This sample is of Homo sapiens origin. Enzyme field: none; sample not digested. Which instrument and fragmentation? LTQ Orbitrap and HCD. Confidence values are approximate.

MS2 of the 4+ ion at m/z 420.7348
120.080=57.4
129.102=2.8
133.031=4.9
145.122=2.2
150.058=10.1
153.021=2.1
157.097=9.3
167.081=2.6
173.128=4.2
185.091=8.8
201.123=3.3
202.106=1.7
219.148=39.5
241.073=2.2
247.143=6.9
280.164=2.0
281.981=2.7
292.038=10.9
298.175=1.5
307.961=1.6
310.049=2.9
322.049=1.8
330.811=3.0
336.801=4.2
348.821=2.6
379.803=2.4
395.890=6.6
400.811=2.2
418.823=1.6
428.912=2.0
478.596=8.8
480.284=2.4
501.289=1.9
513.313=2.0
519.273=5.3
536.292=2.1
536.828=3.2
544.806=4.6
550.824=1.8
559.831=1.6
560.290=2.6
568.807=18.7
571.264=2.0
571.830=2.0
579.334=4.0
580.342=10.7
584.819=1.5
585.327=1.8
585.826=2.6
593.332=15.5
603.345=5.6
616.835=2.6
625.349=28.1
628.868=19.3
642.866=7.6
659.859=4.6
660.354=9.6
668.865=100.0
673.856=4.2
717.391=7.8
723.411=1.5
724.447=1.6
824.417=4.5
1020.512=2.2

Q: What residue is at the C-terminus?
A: The residue is methionine (M).

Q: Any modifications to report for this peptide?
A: No modification to report.

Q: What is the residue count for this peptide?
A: Its length is 15 residues.

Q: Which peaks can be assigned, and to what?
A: y12++ (668.865) | Imm-F (120.080) | a2 (219.148) | y11++ (625.349) | y10++ (568.807) | y1 (150.058) | y12-NH3++ (660.354) | int. VG (157.097) | y13+++ (478.596) | int. PS (185.091) | y13++ (717.391) | b2 (247.143) | y9++ (519.273) | y12-H2O++ (659.859) | y7 (824.417) | int. SI-CO (173.128) | int. SI (201.123) | int. VG-CO (129.102) | y11-NH3++ (616.835) | int. PS-H2O (167.081) | y10-NH3++ (560.290) | y9-NH3 (1020.512) | y5 (571.264) | int. PSI-H2O (280.164) | int. PSI (298.175)

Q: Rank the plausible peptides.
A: VFPSIVGRPRHQGVM
Conf.: firm, 99%

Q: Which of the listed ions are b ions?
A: b2.

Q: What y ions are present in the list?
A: y1, y5, y7, y9, y10, y11, y12 and y13.